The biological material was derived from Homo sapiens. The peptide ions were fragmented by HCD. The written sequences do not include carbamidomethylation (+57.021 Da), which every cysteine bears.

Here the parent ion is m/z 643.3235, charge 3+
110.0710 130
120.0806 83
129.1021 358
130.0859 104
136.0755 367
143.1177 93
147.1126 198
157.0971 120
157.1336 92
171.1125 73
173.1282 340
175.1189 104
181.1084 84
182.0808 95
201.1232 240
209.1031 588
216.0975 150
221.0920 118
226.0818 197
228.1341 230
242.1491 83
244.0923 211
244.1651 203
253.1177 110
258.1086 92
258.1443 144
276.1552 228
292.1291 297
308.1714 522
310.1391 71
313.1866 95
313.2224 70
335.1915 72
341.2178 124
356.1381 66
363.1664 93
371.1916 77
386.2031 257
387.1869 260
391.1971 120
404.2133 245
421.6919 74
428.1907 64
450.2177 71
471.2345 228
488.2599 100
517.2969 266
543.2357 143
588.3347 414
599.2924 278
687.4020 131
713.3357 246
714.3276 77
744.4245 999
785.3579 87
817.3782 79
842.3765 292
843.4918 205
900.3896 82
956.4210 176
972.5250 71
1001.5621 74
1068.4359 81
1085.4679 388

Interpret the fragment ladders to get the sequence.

Taking the precursor at m/z 643.3235 with its charge of 3+, we get a neutral mass of 1926.949 Da.

Take water plus a proton (19.018) as the start and read the y series from the C-terminus:
y1 147.1126: +128.0948 = K
y2 276.1552: +129.0426 = E
y3 404.2133: +128.0581 = Q
y4 517.2969: +113.0836 = L/I
y5 588.3347: +71.0378 = A
y6 687.4020: +99.0673 = V
y7 744.4245: +57.0225 = G
y8 843.4918: +99.0673 = V
End of the y ladder to MH+: 1084.46 = an open gap

b-ion series, N-terminus onward, starting at 1.007 (a proton):
b2 209.1031: +208.0958 = possibly A + H
b3 308.1714: +99.0683 = V
b4 471.2345: +163.0631 = Y
b5 599.2924: +128.0579 = Q
b6 713.3357: +114.0433 = N
b7 842.3765: +129.0408 = E
b8 956.4210: +114.0445 = N
b9 1085.4679: +129.0469 = E

Result: <gap 208.0958>VYQNENEVGVALQEK, incomplete where a mass is shown. Mass does not tell L from I, so L stands for either.

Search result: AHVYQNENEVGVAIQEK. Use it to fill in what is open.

208.0958 = AH (calculated 208.096)
The peptide's calculated mass is 1926.944 Da.

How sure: 99%
Explained peaks: 744.4245 = y7 | 209.1031 = b2 | 308.1714 = b3 | 588.3347 = y5 | 1085.4679 = b9 | 136.0755 = Y immonium | 129.1021 = y1-18 | 292.1291 = internal YQ | 842.3765 = b7 | 599.2924 = b5 | 517.2969 = y4 | 387.1869 = y3-17 | 386.2031 = y3-18 | 713.3357 = b6 | 404.2133 = y3 | 228.1341 = internal GVA | 276.1552 = y2 | 471.2345 = b4 | 244.0923 = internal NE | 843.4918 = y8 | 147.1126 = y1 | 226.0818 = internal NE-18 | 956.4210 = b8 | 216.0975 = internal NE-28 | 258.1443 = y2-18 | 543.2357 = b9^2+ | 687.4020 = y6 | 110.0710 = H immonium | 341.2178 = internal GVAI | 157.0971 = internal VG | 391.1971 = internal VYQ | 130.0859 = y1-17 | 313.1866 = internal AIQ | 143.1177 = internal VA-28 | 258.1086 = internal QE | 181.1084 = a2 | 242.1491 = internal IQ | 1068.4359 = b9-17 | 371.1916 = internal IQE | 421.6919 = b7^2+ | 171.1125 = internal VA